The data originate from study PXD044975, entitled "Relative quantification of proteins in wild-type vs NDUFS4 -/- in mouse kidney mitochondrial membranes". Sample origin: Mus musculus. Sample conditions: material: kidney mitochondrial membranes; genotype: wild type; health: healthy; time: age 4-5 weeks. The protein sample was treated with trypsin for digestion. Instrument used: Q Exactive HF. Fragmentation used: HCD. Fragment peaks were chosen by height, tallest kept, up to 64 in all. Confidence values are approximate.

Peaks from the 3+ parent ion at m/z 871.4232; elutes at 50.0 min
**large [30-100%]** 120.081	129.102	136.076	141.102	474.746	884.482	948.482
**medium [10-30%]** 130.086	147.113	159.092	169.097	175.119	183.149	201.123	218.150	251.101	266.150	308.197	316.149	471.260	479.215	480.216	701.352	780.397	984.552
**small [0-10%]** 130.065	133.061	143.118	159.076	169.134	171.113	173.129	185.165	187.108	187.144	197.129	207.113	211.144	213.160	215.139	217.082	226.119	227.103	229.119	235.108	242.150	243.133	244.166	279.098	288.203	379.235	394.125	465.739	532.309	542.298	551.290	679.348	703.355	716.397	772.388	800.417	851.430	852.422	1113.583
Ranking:
  APPIYTEVLEYDDGTPATM(ox)SQVAK [very high]
Modified residues: oxidation on M19
Molecular formula: C115H178N26O41S
Theoretical neutral mass: 2611.2364 Da
Precursor error: +4.4 ppm
Backbone bonds with an ion: 13 of 23
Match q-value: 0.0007
Protein's organism: Mus musculus
Peptide ends: one end was not made by the enzyme
Residues whose order the peaks leave open: A1-P2, T6-E7, V8-E10, Y11-T15, S20-V22
Matched peaks:
147.113,y1
218.150,y2
532.309,y5
679.348,y6
780.397,y7
851.430,y8
948.482,y9
474.746,y9++
169.097,b2
266.150,b3
379.235,b4
542.298,b5
772.388,b7
1113.583,b10
129.102,y1-H2O
130.086,y1-NH3
201.123,y2-NH3
716.397,y7-CH4SO
884.482,y9-CH4SO
465.739,y9-H2O++
141.102,a2
143.118,internal-VA-CO
159.076,internal-GT
171.113,internal-VA
183.149,internal-PI-CO
185.165,internal-VL-CO
211.144,internal-PI
213.160,internal-VL
215.139,internal-LE-CO
229.119,internal-EV
243.133,internal-LE
251.101,internal-YD-CO
279.098,internal-YD
308.197,internal-PPI
394.125,internal-YDD
471.260,internal-PPIY
701.352,internal-PPIYTE
136.076,immonium Y